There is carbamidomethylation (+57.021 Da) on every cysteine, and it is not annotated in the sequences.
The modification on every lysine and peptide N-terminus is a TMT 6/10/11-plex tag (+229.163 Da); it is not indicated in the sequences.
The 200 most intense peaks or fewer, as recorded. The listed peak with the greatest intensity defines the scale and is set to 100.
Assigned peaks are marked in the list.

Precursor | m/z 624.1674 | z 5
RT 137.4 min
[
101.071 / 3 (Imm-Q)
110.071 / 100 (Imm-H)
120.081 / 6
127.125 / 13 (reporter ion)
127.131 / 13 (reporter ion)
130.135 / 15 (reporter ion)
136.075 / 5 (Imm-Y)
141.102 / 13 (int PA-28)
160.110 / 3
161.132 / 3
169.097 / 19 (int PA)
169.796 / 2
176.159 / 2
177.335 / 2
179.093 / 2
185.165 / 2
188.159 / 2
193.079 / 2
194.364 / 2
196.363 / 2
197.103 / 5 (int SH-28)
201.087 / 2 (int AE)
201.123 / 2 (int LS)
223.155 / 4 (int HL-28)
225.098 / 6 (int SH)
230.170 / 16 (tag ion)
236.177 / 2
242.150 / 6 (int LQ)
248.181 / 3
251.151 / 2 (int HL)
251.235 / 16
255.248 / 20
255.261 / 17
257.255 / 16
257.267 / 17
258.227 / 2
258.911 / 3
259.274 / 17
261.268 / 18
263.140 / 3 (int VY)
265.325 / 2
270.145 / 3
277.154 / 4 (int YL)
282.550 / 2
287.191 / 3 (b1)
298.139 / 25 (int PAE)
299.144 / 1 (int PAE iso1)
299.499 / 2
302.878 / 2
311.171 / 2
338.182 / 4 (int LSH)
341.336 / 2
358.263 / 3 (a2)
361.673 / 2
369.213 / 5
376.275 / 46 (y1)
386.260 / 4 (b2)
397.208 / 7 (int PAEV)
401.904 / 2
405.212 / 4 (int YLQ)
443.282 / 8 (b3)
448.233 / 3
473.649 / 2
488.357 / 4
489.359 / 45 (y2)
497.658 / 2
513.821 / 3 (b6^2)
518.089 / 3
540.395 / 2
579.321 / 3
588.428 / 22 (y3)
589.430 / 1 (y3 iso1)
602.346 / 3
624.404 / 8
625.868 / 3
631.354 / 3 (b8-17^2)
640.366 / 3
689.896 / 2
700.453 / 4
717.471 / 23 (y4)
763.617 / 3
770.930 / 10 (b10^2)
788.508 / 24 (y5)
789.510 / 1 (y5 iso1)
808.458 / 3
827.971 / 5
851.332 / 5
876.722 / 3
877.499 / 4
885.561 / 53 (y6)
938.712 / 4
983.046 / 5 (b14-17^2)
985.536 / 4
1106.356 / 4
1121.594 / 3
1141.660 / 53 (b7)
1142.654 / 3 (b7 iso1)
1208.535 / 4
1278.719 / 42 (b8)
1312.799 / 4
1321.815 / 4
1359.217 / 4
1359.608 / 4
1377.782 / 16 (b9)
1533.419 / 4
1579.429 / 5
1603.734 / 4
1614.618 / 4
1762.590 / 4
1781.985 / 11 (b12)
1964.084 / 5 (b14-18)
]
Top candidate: GVGPEKDHVYLQLSHLPAEVLK
Chance of being right: 99%
Mods: only the fixed ones
Error: +0.1 ppm
Protein match: Succinate dehydrogenase (Ubiquinone) flavoprotein subunit (MGAL_10B018239, A0A8B6D2H6)
Residues: 359-380
Residues the ladder does not order: P4-K6, L11-Q12, L13-L16

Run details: The origin of the sample is Mytilus galloprovincialis. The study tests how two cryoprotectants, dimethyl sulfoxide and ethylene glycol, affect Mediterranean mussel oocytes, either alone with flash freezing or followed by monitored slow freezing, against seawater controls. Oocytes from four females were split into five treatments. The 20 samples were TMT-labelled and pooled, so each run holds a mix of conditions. Sample details: material: oocytes; multiplexed conditions: seawater control, DMSO 1.5 M, ethylene glycol 1.5 M, each cryoprotectant with flash freezing or monitored slow freezing; fraction: 6. The enzyme used for digestion was trypsin. Instrument of acquisition: LTQ Orbitrap Elite.